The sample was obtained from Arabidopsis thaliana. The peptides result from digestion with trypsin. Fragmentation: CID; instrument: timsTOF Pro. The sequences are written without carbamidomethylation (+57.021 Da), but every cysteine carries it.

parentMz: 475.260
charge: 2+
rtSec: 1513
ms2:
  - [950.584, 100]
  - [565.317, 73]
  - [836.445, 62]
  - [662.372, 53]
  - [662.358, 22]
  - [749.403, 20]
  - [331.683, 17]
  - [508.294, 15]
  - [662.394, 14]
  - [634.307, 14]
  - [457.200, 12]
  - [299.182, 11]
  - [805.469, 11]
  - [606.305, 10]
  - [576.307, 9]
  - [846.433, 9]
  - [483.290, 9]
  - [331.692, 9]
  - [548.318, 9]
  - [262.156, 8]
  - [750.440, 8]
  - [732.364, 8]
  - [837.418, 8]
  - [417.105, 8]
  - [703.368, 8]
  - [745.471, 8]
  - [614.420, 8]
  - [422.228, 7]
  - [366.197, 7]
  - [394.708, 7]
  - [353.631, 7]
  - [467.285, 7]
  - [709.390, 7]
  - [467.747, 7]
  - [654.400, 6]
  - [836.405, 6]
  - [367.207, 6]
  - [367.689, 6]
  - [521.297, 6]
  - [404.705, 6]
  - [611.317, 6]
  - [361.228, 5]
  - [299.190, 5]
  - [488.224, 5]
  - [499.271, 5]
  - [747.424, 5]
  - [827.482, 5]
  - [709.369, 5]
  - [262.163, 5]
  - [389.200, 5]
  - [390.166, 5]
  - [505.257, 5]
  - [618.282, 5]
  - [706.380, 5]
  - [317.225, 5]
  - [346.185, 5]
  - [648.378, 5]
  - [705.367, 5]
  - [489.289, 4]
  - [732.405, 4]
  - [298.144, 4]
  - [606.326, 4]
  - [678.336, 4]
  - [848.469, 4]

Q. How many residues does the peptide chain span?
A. Peptide length = 9 residues.

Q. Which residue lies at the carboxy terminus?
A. R (arginine).

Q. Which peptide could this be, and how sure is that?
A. LSSPGFVSR
Match confidence: almost certain

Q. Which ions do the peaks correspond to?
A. y5+ 565.317 | y8+ 836.445 | y6+ 662.358 | y7+ 749.403 | y6++ 331.683 | y4+ 508.294 | y2+ 262.156 | y7-NH3+ 732.364 | y7-H2O++ 366.197 | b4-H2O+ 367.207 | y3+ 361.228